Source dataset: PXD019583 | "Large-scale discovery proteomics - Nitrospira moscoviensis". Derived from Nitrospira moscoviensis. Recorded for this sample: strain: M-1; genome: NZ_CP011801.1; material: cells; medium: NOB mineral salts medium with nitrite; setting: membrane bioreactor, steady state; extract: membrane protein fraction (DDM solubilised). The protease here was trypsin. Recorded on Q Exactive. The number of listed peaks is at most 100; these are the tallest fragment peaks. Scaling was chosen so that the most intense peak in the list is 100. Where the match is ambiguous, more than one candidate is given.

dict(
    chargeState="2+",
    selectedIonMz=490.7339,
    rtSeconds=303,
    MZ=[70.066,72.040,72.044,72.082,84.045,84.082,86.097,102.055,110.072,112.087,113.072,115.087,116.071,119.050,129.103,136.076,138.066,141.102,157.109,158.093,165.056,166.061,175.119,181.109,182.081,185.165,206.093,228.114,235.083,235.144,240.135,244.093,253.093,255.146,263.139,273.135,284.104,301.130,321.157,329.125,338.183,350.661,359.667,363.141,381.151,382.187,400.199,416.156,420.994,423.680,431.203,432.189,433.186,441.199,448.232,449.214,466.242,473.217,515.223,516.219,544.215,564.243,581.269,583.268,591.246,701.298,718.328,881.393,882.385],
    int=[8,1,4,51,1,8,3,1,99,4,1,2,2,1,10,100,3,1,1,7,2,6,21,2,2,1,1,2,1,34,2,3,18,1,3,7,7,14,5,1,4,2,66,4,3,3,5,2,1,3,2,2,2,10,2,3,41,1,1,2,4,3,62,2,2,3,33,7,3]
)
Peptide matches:
1. VYHDQYR	0.99
Chemical formula: C44H61N13O13
Calculated monoisotopic mass: 979.4512 Da
Cleavages seen: 6 of 6
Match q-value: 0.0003
Measured neutral mass: 979.453 Da
Stretches of unproven order: none
Peak identities: 136.076 -> immonium Y; 110.072 -> immonium H; 359.667 -> y5^2; 581.269 -> y4; 72.082 -> immonium V; 466.242 -> y3; 235.144 -> a2; 718.328 -> y5; 175.119 -> y1; 253.093 -> HD internal; 301.130 -> YH internal; 441.199 -> y6^2; 273.135 -> YH-CO internal; 158.093 -> y1-NH3; 881.393 -> y6; 321.157 -> y2-NH3; 400.199 -> b3; 338.183 -> y2; 112.087 -> immonium R-NH3; 544.215 -> YHDQ internal; 244.093 -> DQ internal; 449.214 -> y3-NH3; 701.298 -> y5-NH3; 381.151 -> HDQ internal; 564.243 -> y4-NH3; 382.187 -> b3-H2O; 263.139 -> b2; 448.232 -> y3-H2O; 416.156 -> YHD internal; 350.661 -> y5-H2O^2; 515.223 -> b4; 84.045 -> immonium Q-NH3; 157.109 -> y1-H2O